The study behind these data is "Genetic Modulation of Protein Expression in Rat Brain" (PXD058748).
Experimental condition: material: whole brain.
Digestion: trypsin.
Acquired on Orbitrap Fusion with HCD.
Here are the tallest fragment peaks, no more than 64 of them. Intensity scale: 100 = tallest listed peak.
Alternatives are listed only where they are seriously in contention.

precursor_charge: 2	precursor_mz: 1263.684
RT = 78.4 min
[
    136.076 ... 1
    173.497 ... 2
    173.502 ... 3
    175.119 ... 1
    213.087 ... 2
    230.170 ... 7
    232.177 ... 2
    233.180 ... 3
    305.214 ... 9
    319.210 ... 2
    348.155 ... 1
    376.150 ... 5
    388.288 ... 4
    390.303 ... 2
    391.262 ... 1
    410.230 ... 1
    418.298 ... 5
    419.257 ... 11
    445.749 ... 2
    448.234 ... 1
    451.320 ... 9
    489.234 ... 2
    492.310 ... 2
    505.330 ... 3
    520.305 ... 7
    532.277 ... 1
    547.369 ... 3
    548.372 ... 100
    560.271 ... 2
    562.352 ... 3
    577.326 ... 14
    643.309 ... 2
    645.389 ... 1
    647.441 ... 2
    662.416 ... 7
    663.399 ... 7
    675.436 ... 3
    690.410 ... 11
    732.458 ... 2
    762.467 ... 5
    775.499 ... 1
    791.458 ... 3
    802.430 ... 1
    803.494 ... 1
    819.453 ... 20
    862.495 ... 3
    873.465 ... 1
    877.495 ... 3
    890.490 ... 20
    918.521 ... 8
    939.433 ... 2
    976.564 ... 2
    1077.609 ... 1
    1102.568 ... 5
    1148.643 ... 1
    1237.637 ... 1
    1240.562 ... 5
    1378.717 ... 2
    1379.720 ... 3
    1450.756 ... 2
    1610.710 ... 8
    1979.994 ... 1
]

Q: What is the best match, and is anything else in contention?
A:
* [TMTpro]-NTGIEAPDYLATVDVDPK[TMTpro], 99%

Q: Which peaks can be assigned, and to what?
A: y1 +K[TMTpro] = 451.320, y2 +P = 548.372, y3 +D = 663.399, y4 +V = 762.467, y5 +D = 877.495, y6 +V = 976.564, y7 +T = 1077.609, y8 +A = 1148.643, b1 +[TMTpro]-N = 419.257, b2 +T = 520.305, b3 +G = 577.326, b4 +I = 690.410, b5 +E = 819.453, b6 +A = 890.490, b8 +PD = 1102.568, b10 +YL = 1378.717, y3-18 = 645.389, b5-17 = 802.430, b6-17 = 873.465, a1 = 391.262, a2 = 492.310, a4 = 662.416, a5 = 791.458, a6 = 862.495, internal PD = 213.087, internal PDY = 376.150, internal PDYL = 489.234, internal PDYLA = 560.271, imm(Y) = 136.076, intact tag = 305.214, b10 M+1 = 1379.720